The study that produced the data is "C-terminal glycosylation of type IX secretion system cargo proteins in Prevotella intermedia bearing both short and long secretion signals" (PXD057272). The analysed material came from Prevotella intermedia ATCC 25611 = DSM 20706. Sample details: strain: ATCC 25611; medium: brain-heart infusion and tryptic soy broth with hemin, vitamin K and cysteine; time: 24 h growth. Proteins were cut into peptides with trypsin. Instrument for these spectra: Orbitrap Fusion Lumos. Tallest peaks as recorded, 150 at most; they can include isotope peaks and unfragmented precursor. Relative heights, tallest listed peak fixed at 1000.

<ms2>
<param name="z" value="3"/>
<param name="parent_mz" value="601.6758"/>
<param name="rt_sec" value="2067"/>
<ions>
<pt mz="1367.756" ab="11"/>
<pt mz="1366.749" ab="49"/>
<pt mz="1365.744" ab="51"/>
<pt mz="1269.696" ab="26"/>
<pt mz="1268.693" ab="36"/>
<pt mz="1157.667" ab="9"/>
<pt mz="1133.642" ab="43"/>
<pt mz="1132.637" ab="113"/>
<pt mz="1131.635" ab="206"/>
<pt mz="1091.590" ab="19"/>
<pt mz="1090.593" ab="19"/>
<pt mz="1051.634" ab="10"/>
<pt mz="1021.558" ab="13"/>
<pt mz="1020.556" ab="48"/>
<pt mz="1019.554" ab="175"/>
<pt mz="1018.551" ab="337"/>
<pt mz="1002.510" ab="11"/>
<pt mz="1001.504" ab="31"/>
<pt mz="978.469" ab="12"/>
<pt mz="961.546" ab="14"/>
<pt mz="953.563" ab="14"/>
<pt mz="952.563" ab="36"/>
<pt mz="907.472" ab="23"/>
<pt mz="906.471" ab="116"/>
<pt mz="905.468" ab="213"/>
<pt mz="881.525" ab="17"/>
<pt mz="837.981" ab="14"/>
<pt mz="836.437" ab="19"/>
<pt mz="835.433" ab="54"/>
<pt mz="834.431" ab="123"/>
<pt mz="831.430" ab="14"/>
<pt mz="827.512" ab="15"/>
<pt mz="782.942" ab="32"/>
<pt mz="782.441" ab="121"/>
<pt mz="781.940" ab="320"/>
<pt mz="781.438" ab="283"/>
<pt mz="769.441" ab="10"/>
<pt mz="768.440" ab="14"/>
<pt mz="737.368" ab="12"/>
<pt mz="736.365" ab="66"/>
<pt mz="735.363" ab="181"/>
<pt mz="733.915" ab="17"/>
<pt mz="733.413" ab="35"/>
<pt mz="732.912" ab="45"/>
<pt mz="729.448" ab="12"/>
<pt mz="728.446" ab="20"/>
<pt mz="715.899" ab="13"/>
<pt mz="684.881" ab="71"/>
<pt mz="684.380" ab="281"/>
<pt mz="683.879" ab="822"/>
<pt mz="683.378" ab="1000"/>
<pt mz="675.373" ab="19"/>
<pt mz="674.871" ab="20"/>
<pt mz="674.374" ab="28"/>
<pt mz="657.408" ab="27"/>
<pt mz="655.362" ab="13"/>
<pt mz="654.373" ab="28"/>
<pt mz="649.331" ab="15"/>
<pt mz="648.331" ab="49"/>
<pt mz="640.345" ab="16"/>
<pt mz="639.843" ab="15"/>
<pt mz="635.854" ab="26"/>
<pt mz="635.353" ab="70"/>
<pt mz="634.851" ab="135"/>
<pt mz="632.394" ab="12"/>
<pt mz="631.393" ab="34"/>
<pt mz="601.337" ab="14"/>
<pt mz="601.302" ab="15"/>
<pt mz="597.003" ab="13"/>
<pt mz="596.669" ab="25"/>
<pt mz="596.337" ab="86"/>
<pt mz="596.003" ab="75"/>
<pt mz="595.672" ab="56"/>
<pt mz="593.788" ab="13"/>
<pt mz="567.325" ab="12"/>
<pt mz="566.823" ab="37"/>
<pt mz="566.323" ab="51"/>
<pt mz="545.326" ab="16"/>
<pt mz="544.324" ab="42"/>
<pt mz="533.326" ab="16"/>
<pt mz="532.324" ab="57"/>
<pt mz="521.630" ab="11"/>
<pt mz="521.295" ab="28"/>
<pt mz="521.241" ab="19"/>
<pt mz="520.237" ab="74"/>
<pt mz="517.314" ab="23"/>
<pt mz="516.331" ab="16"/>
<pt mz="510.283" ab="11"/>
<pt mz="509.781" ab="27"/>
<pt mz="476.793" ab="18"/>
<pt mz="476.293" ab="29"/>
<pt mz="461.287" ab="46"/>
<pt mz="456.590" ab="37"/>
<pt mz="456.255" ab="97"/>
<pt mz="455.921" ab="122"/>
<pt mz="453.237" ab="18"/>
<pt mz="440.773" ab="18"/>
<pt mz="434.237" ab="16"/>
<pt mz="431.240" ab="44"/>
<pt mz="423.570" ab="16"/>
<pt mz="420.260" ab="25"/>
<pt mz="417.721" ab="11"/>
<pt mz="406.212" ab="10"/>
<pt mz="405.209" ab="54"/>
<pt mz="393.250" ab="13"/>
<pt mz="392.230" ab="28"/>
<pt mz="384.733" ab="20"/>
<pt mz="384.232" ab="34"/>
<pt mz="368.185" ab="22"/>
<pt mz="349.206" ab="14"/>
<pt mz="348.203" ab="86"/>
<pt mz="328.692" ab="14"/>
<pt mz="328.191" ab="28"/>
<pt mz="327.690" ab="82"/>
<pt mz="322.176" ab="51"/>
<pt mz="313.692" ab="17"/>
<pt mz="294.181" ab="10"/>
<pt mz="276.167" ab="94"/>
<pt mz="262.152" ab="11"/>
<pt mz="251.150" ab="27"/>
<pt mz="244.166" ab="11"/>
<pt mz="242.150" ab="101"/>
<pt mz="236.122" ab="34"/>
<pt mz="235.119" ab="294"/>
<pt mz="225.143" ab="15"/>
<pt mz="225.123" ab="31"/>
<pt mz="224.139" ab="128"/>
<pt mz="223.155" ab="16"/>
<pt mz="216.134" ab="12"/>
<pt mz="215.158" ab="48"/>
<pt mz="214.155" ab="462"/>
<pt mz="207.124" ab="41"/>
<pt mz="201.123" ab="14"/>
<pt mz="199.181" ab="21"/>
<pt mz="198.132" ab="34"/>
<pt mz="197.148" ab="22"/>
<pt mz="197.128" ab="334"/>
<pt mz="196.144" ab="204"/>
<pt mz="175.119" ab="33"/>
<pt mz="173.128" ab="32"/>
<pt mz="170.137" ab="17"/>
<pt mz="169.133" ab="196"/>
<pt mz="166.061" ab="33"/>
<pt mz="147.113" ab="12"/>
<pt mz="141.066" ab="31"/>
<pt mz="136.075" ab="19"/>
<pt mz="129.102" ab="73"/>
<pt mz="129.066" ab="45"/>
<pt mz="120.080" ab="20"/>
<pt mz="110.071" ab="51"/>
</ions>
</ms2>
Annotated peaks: 175.119: y(1) +R | 276.167: y(2) +T | 405.209: y(3) +E | 520.237: y(4) +D | 648.331: y(5) +K | 735.363: y(6) +S | 368.185: y(6)(2+) | 834.431: y(7) +V | 417.721: y(7)(2+) | 905.468: y(8) +A | 453.237: y(8)(2+) | 1018.551: y(9) +L | 509.781: y(9)(2+) | 1131.635: y(10) +I | 566.323: y(10)(2+) | 1268.693: y(11) +H | 634.851: y(11)(2+) | 1365.744: y(12) +P | 683.378: y(12)(2+) | 732.912: y(13)(2+) +V | 781.438: y(14)(2+) +P | 521.295: y(14)(3+) | 837.981: y(15)(2+) +L | 242.150: b(2) +QL | 674.374: y(12)-18(2+) | 224.139: b(2)-18 | 225.123: b(2)-17 | 322.176: b(3)-17 | 420.260: b(4)-18 | 517.314: b(5)-18 | 654.373: b(6)-18 | 655.362: b(6)-17 | 327.690: b(6)-18(2+) | 768.440: b(7)-17 | 384.232: b(7)-18(2+) | 881.525: b(8)-17 | 440.773: b(8)-18(2+) | 952.563: b(9)-17 | 476.293: b(9)-18(2+) | 1051.634: b(10)-17 | 214.155: a(2) | 595.672: precursor-18(3+) | 596.003: precursor-17(3+) | 169.133: int. PV-28 | 197.128: int. PV | 207.124: int. PH-28 | 216.134: int. SK | 223.155: int. HI-28 | 235.119: int. PH | 251.150: int. HI | 294.181: int. PVP | 348.203: int. PHI | 431.240: int. PVPH | 461.287: int. PHIL | 532.324: int. PHILA | 544.324: int. PVPHI | 631.393: int. PHILAV | 657.408: int. PVPHIL | 110.071: imm. H | 170.137: int. PV-28 M+1 | 198.132: int. PV M+1 | 215.158: a(2) M+1 | 225.143: b(2)-18 M+1 | 236.122: int. PH M+1 | 328.191: b(6)-18(2+) M+1 | 328.692: b(6)-18(2+) M+2 | 349.206: int. PHI M+1 | 384.733: b(7)-18(2+) M+1 | 406.212: y(3) M+1 | 476.793: b(9)-18(2+) M+1 | 510.283: y(9)(2+) M+1 | 521.241: y(4) M+1 | 521.630: y(14)(3+) M+1 | 533.326: int. PHILA M+1 | 545.326: int. PVPHI M+1 | 566.823: y(10)(2+) M+1 | 567.325: y(10)(2+) M+2 | 596.337: precursor-17(3+) M+1 | 596.669: precursor-17(3+) M+2 | 597.003: precursor-17(3+) M+3 | 632.394: int. PHILAV M+1 | 635.353: y(11)(2+) M+1 | 635.854: y(11)(2+) M+2 | 649.331: y(5) M+1 | 674.871: y(12)-18(2+) M+1 | 675.373: y(12)-18(2+) M+2 | 683.879: y(12)(2+) M+1 | 684.380: y(12)(2+) M+2 | 684.881: y(12)(2+) M+3 | 733.413: y(13)(2+) M+1 | 733.915: y(13)(2+) M+2 | 736.365: y(6) M+1 | 737.368: y(6) M+2 | 769.441: b(7)-17 M+1 | 781.940: y(14)(2+) M+1 | 782.441: y(14)(2+) M+2 | 782.942: y(14)(2+) M+3 | 835.433: y(7) M+1 | 836.437: y(7) M+2 | 906.471: y(8) M+1 | 907.472: y(8) M+2 | 953.563: b(9)-17 M+1 | 1019.554: y(9) M+1 | 1020.556: y(9) M+2 | 1021.558: y(9) M+3 | 1132.637: y(10) M+1 | 1133.642: y(10) M+2 | 1269.696: y(11) M+1 | 1366.749: y(12) M+1 | 1367.756: y(12) M+2
Sequence: QLPVPHILAVSKDETR
Confidence in the match: near certain, 99%
PTMs: none
Formula: C80H135N23O24
Monoisotopic mass: 1802.0050 Da
Precursor error: +0.3 ppm
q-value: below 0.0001
Neutral mass: 1802.006 Da